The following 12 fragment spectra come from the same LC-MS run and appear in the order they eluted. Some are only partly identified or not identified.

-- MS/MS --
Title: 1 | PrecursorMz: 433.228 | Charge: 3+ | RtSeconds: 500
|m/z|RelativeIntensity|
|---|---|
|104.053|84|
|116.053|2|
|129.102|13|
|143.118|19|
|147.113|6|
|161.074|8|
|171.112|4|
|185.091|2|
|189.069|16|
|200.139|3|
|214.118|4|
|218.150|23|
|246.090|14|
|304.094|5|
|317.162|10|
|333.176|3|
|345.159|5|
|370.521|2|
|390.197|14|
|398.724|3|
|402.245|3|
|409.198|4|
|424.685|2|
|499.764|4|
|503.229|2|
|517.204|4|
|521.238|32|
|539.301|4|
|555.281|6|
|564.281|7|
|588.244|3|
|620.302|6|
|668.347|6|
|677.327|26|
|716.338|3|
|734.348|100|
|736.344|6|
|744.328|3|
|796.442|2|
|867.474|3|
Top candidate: GIEMAKEHINR - 99%
Chemical formula: C54H92N18O17S
Theoretical neutral mass: 1296.6609 Da
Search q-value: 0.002
Residues whose order the peaks leave open: G1-I2, I9-R11
Explained peaks: 104.05 is immonium M | 143.12 is a2 | 171.11 is b2 | 398.72 is y6 2+ | 402.25 is y3 | 499.76 is y8 2+ | 539.30 is y4 | 555.28 is y9-H2O 2+ | 564.28 is y9 2+ | 668.35 is y5 | 796.44 is y6 | 867.47 is y7
Probable co-eluting peptide: MGGVMGDAK, 2+, precursor 433.20. Ions: 147.11 is y1 | 189.07 is b2 | 218.15 is y2 | 246.09 is b3 | 333.18 is y3 | 345.16 is b4 | 390.20 is y4 | 521.24 is y5 | 620.30 is y6 | 677.33 is y7 | 734.35 is y8

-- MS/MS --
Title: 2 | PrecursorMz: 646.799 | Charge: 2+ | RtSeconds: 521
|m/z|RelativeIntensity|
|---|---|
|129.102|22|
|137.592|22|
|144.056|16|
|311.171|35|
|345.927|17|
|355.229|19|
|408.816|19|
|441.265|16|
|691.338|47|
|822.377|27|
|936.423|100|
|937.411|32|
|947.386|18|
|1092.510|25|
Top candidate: EAGVNMTENTAR - 90%
Chemical formula: C50H85N17O21S
Theoretical neutral mass: 1291.5827 Da
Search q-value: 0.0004
Residues whose order the peaks leave open: E1-A2, G3-V4, T7-R12
Explained peaks: 691.34 is y6 | 822.38 is y7 | 936.42 is y8 | 1092.51 is y10

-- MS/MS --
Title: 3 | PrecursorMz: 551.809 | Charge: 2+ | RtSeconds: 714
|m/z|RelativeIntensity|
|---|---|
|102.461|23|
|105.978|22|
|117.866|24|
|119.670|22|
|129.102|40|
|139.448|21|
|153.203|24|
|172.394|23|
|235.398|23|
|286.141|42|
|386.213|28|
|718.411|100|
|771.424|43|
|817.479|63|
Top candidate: DGLVGSELKGK - 60%
Explained peaks: 129.10 is y1-H2O | 286.14 is b3 | 718.41 is y7 | 817.48 is y8

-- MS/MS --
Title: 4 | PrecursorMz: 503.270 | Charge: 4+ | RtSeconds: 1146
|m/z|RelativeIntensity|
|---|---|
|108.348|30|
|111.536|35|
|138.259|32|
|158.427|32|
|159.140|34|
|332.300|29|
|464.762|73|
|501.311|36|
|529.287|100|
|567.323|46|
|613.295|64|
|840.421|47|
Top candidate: KPNTDGLNLEAAGVEKTPR - 90%
Chemical formula: C85H144N26O30
Theoretical neutral mass: 2009.0542 Da
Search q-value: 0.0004
Residues whose order the peaks leave open: K1-G6, L7-N8, A11-E15, K16-R19
Explained peaks: 464.76 is y9 2+ | 501.31 is y4 | 529.29 is y10 2+ | 613.30 is b6 | 840.42 is b8

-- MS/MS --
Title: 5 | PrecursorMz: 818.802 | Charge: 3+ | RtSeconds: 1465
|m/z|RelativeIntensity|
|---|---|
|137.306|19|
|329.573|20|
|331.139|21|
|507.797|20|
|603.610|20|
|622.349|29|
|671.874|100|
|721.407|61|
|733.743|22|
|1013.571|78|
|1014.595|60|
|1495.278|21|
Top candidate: AALLHIKETEHVVPGKKPVEMK - 60%
Explained peaks: 622.35 is b11 2+ | 671.87 is b12 2+ | 721.41 is b13 2+ | 1013.57 is y9

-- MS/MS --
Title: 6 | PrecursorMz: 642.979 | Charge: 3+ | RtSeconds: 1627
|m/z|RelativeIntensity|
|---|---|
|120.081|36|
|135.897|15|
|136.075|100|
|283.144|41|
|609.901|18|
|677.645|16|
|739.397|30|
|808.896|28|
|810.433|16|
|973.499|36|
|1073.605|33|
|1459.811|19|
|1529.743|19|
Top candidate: YFGQETEVYATFSKEK - 90%
Chemical formula: C89H127N19O29
Theoretical neutral mass: 1925.9047 Da
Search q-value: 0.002
Residues whose order the peaks leave open: Y1-F2, G3-V8, T11-K16
Explained peaks: 120.08 is immonium F | 136.08 is immonium Y | 283.14 is a2 | 739.40 is y6 | 808.90 is y14 2+ | 810.43 is y7 | 973.50 is y8

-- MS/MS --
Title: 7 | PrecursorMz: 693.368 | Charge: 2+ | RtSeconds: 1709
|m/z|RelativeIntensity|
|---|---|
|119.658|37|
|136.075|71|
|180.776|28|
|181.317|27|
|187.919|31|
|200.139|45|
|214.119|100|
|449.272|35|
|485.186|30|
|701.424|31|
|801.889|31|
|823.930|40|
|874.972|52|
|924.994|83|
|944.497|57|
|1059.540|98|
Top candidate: GGVIDNEALADALK - 90%
Chemical formula: C59H100N16O22
Theoretical neutral mass: 1384.7198 Da
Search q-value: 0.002
Residues whose order the peaks leave open: G1-V3, N6-E7, A8-K14
Explained peaks: 214.12 is b3 | 701.42 is y7 | 944.50 is y9 | 1059.54 is y10

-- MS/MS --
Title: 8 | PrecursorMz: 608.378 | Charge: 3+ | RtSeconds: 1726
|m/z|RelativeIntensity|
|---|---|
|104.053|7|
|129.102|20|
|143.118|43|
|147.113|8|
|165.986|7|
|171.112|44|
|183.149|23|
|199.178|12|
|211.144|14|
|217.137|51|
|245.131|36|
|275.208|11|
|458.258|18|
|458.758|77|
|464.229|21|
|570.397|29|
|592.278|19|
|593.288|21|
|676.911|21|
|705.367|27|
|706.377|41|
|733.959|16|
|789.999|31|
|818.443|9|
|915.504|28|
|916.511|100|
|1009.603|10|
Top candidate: MIIIGEKLNGAIPVVKK - 90%
Chemical formula: C84H151N21O21S
Theoretical neutral mass: 1822.1114 Da
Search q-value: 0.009
Residues whose order the peaks leave open: M1-I2, G5-I12, P13-V15
Explained peaks: 104.05 is immonium M | 129.10 is y1-H2O | 147.11 is y1 | 217.14 is a2 | 245.13 is b2 | 275.21 is y2 | 570.40 is y5 | 676.91 is y13 2+ | 790.00 is y15 2+

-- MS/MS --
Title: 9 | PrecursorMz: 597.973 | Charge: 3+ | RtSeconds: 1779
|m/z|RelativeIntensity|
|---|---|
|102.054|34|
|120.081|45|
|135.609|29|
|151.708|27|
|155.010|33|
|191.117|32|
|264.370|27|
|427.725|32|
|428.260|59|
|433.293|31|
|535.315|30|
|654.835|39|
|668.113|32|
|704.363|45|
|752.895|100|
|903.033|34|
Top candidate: TGEPVYNAIVWQCRR - 60%
Explained peaks: 102.05 is immonium E | 654.84 is y10 2+ | 704.36 is y11 2+ | 752.90 is y12 2+

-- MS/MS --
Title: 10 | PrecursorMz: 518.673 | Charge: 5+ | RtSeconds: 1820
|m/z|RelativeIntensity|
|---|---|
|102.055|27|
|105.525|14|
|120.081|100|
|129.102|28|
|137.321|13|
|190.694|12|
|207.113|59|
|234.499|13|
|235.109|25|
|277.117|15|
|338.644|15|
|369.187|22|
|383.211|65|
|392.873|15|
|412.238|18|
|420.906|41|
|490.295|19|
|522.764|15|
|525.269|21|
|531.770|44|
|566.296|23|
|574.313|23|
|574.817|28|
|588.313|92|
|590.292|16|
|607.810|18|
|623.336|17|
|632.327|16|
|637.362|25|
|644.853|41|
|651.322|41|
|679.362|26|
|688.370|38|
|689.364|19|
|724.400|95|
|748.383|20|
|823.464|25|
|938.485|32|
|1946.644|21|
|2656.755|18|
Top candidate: RPDHEIKGEIISFEDVSFNTKK - 99%
Chemical formula: C115H181N31O37
Theoretical neutral mass: 2588.3235 Da
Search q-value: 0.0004
Residues whose order the peaks leave open: R1-D3, H4-I6, K7-E9, F13-E14, N19-K22
Explained peaks: 102.06 is immonium E | 120.08 is immonium F | 129.10 is y1-H2O | 207.11 is int SF-CO | 235.11 is int SF | 277.12 is int FE | 369.19 is b3 | 412.24 is y7 2+ | 490.30 is y4 | 522.76 is b9-H2O 2+ | 525.27 is y9-H2O 2+ | 531.77 is b9 2+ | 588.31 is b10 2+ | 607.81 is y10 2+ | 637.36 is y5 | 644.85 is b11 2+ | 651.32 is y11 2+ | 679.36 is b12-H2O 2+ | 688.37 is b12 2+ | 724.40 is y6 | 748.38 is b6 | 823.46 is y7 | 938.49 is y8

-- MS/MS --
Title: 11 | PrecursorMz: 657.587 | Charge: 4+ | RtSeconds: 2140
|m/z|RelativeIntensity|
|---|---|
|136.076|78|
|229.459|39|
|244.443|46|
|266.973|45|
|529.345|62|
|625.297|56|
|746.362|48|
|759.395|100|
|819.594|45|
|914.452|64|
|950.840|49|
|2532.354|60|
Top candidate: M(ox)KGWQVPAYPLPENLQDDIIQR - 55%
Explained peaks: 136.08 is immonium Y | 529.35 is y4 | 746.36 is b6 | 759.40 is y6 | 914.45 is b8

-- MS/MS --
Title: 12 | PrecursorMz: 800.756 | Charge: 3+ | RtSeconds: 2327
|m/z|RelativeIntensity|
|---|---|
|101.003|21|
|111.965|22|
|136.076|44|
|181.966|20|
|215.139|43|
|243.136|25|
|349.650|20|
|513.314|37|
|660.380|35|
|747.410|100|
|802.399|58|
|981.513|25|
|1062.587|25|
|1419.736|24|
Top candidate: EIYPDIHITSGLSNISFGLPAR - 60%
Explained peaks: 136.08 is immonium Y | 215.14 is a2 | 243.14 is b2 | 513.31 is y5 | 660.38 is y6 | 747.41 is y7 | 981.51 is b8 | 1419.74 is y14

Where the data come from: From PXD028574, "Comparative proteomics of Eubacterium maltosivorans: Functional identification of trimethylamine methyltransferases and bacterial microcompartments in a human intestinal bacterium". The sample comes from Eubacterium maltosivorans. The sample: material: cells; medium: basal medium with 2.5 g/L peptone and 2.5 g/L yeast extract; treatment: betaine; dose: 20 mM; time: late exponential phase. The proteins underwent trypsin digestion. Fragmentation was carried out by HCD, with Orbitrap Exploris 480 as the instrument.